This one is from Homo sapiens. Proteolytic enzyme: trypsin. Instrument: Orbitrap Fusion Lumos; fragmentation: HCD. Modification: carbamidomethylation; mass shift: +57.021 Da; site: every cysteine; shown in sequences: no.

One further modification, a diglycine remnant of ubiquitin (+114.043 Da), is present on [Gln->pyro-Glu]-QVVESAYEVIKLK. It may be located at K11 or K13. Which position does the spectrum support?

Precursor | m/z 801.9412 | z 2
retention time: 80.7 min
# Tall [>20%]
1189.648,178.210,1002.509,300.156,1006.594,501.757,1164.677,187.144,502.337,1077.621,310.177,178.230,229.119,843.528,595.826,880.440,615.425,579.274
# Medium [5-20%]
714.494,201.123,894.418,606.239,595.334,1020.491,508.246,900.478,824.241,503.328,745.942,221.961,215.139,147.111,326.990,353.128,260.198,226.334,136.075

y1 at 147.111 and y2 at 260.198: consistent with K11, not with K13. Modified at K11: [Gln->pyro-Glu]-QVVESAYEVIK[GG]LK.

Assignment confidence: high, 99%
Annotation: {"y1": 147.111, "y2": 260.198, "y3": 502.337, "y4": 615.425, "y5": 714.494, "y6": 843.528, "y7": 1006.594, "y8": 1077.621, "y9": 1164.677, "b3": 310.177, "b5-18": 508.246, "b6-18": 579.274, "imm. Y": 136.075}